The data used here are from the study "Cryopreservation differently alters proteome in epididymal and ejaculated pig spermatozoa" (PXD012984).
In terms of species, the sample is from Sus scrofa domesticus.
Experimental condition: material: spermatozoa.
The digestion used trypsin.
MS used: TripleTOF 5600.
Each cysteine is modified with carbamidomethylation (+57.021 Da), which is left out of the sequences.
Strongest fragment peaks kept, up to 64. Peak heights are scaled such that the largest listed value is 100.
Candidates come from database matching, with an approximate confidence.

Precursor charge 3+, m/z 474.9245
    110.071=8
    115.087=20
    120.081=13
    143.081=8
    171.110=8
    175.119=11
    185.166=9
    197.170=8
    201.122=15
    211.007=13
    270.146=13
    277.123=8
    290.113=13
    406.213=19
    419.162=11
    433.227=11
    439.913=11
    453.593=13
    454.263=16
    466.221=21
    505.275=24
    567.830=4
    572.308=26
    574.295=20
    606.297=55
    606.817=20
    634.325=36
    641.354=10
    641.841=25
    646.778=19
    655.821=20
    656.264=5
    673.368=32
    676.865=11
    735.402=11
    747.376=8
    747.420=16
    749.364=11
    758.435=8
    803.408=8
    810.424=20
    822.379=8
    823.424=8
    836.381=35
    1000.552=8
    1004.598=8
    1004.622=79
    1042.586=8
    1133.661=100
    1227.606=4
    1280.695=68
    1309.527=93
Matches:
1) AAM[Oxidation]EPNVIHIRR	0.75
2) anything else	0.25
Peak identities:
    110.071=8 <Imm-H>
    115.087=20 <a2+>
    120.081=13 <?>
    143.081=8 <b2+>
    171.110=8 <?>
    175.119=11 <y1+>
    185.166=9 <?>
    197.170=8 <?>
    201.122=15 <?>
    211.007=13 <?>
    270.146=13 <?>
    277.123=8 <?>
    290.113=13 <b3+>
    406.213=19 <?>
    419.162=11 <b4+>
    433.227=11 <?>
    439.913=11 <?>
    453.593=13 <parent-CH4SO+++>
    454.263=16 <?>
    466.221=21 <?>
    505.275=24 <?>
    567.830=4 <?>
    572.308=26 <?>
    574.295=20 <?>
    606.297=55 <?>
    606.817=20 <?>
    634.325=36 <?>
    641.354=10 <?>
    641.841=25 <?>
    646.778=19 <?>
    655.821=20 <?>
    656.264=5 <?>
    673.368=32 <?>
    676.865=11 <?>
    735.402=11 <?>
    747.376=8 <?>
    747.420=16 <?>
    749.364=11 <?>
    758.435=8 <?>
    803.408=8 <?>
    810.424=20 <?>
    822.379=8 <?>
    823.424=8 <?>
    836.381=35 <?>
    1000.552=8 <?>
    1004.598=8 <?>
    1004.622=79 <y8+>
    1042.586=8 <?>
    1133.661=100 <y9+>
    1227.606=4 <?>
    1280.695=68 <y10+>
    1309.527=93 <?>